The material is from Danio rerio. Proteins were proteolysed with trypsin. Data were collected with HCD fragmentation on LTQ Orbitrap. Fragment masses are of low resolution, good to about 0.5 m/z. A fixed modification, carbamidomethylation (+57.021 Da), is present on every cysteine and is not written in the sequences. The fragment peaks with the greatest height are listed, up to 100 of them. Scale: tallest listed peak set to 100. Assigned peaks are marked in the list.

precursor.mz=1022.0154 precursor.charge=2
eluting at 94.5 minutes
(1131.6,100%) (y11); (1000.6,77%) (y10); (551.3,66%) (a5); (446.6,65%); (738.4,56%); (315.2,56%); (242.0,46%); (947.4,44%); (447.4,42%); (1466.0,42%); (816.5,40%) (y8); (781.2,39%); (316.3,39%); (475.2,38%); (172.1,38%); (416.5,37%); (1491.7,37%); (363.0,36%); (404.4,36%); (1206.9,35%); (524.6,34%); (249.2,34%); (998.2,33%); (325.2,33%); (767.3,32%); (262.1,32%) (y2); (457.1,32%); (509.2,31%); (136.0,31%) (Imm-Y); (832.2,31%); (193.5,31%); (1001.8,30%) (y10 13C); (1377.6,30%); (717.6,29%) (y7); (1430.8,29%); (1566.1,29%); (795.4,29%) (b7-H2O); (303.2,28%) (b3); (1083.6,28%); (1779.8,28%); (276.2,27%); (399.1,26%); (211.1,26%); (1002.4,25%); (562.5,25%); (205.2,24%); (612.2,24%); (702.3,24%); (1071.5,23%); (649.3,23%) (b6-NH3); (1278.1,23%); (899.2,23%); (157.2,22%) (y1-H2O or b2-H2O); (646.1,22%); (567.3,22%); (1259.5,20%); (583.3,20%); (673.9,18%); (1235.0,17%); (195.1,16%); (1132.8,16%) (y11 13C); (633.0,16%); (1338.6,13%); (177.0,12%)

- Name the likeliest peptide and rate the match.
  SSQLYSFVMPSVTGLSPSR
P(correct): 99%
Competing matches: n/a